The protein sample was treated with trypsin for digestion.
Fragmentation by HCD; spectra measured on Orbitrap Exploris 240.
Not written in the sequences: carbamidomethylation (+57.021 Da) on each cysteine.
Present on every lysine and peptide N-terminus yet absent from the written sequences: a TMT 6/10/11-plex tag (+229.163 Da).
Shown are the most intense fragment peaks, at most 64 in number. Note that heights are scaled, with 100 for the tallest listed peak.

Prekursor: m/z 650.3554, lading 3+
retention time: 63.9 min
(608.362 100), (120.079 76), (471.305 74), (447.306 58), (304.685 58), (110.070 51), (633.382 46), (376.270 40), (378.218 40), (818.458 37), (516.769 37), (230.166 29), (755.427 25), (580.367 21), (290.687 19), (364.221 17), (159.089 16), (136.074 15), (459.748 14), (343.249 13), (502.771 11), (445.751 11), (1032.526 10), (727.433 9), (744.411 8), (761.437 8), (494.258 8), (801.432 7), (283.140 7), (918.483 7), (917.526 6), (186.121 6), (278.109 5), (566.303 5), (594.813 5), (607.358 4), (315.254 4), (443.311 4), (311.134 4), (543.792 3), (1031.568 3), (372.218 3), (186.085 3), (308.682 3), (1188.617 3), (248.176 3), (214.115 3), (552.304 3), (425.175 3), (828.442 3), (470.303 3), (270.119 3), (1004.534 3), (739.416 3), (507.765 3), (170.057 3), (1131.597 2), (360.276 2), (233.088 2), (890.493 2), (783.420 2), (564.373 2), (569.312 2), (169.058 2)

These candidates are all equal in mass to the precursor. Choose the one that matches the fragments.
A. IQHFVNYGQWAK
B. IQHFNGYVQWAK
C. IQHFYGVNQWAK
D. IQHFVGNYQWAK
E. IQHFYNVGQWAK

IQHFYNVGQWAK, labeled E. b and y ions matched: 15 for A, 12 for B, 14 for C, 12 for D and 20 for E.

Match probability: 0.99
Assignments:
imm(H) 110.07
imm(F) 120.08
imm(Y) 136.07
imm(W) 159.09
internal GQ 186.09
internal NV-CO 186.12
internal NV 214.12
intact tag 230.17
internal YN 278.11
internal FY-CO 283.14
b3(2+) 304.69
y3-NH3(2+) 308.68
internal FY 311.13
a1 315.25
b1 343.25
y1 376.27
b4(2+) 378.22
internal FYN 425.18
a2 443.31
y2 447.31
b5(2+) 459.75
b2 471.31
b6-H2O(2+) 507.77
b6(2+) 516.77
b7(2+) 566.30
a3 580.37
b8(2+) 594.81
b3 608.36
y3 633.38
a4 727.43
y4-NH3 744.41
b4 755.43
y4 761.44
y5-NH3 801.43
y5 818.46
a5 890.49
y6 917.53
b5 918.48
a6 1004.53
y7 1031.57
b6 1032.53
b7 1131.60
b8 1188.62